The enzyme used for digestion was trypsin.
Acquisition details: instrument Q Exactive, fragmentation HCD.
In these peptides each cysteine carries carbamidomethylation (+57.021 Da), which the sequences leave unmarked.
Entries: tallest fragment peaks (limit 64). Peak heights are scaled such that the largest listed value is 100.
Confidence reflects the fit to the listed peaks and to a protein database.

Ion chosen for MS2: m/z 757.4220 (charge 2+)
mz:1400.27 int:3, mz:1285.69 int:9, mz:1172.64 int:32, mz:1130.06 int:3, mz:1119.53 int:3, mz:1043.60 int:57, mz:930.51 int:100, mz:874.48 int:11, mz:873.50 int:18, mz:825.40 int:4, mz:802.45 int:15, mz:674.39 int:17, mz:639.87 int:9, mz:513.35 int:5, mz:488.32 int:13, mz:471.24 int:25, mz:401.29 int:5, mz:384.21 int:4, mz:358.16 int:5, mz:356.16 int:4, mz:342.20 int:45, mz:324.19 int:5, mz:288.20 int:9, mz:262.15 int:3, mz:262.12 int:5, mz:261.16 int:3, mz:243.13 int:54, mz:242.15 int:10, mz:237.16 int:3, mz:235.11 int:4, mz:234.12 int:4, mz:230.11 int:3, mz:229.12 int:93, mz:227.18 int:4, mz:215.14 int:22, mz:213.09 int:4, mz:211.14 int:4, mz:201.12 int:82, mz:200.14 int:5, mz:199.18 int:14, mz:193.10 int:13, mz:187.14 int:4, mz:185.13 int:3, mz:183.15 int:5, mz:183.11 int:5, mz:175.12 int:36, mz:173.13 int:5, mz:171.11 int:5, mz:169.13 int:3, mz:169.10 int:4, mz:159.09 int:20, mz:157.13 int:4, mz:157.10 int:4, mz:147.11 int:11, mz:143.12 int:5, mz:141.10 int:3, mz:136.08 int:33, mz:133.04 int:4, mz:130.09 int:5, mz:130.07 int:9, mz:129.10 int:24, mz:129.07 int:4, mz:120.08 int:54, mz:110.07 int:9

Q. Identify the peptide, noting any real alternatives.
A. DILEIGAQWSILR
Match probability: 99%

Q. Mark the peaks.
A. 129.07 = int(GA); 143.12 = int(IG-CO); 159.09 = Imm-W; 171.11 = int(IG); 175.12 = y1; 199.18 = int(IL-CO); 201.12 = a2; 215.14 = int(LE-CO); 227.18 = int(IL); 229.12 = b2; 242.15 = int(IGA); 243.13 = int(LE); 288.20 = y2; 324.19 = b3-H2O; 342.20 = b3; 401.29 = y3; 471.24 = b4; 488.32 = y4; 674.39 = y5; 873.50 = y7; 930.51 = y8; 1043.60 = y9; 1172.64 = y10

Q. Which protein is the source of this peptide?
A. 26S proteasome non-ATPase regulatory subunit 8 (PSMD8, P48556), residues 146 to 158.

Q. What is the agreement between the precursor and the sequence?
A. Calculated m/z 757.4223 implies an error of -0.4 ppm.

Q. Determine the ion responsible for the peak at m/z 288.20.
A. It is y2 at m/z 288.20: the last 2 residues (LR), charge 1+.